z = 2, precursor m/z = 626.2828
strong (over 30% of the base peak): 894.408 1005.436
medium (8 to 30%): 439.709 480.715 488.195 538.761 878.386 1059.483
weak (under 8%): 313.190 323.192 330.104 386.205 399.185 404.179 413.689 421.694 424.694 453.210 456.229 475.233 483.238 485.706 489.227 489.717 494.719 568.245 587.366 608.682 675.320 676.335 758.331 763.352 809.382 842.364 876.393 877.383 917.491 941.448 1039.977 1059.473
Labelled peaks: none made
Proposed peptide: unidentified
Precursor neutral mass: 1250.551 Da

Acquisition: The sample material stems from Rattus norvegicus. Conditions of this sample: material: mesenteric artery; extract: anti-acetylated tubulin immunoprecipitation, trypsin and Glu-C digest. Proteolysis: trypsin. Run on timsTOF Pro. These are deconvoluted peaks, so an ion of higher charge, the precursor included, can appear at its 1+ m/z.